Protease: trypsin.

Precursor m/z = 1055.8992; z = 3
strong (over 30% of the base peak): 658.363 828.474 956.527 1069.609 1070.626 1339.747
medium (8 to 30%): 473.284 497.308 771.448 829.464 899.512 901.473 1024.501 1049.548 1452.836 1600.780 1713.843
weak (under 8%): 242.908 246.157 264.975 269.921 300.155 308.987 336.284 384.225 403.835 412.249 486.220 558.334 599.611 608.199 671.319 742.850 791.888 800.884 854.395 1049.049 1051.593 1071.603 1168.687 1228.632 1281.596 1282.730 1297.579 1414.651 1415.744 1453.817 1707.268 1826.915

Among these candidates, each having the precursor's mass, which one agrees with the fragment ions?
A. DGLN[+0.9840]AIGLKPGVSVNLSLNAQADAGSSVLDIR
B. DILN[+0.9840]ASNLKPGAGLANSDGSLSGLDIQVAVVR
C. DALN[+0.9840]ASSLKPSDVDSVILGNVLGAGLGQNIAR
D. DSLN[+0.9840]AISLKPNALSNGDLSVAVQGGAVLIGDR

C: DALN[+0.9840]ASSLKPSDVDSVILGNVLGAGLGQNIAR. How many b and y ions does each candidate match? 0 for A, 0 for B, 21 for C and 0 for D.

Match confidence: 95%
Assignments:
- 956.53: y10
- 1069.61: y11
- 828.47: y8
- 658.36: y6
- 1339.75: y14
- 899.51: y9
- 1600.78: b16
- 901.47: b9
- 1452.84: y15
- 1049.55: b21++ M+1
- 771.45: y7
- 473.28: y4
- 1713.84: b17
- 1049.05: b21++
- 246.16: y2
- 742.85: b15-NH3++
- 1414.65: b14
- 1282.73: y13
- 1826.92: b18
- 791.89: b16-H2O++
- 1168.69: y12
- 300.16: b3
- 800.88: b16++
- 384.23: internal LGNV
- 486.22: b5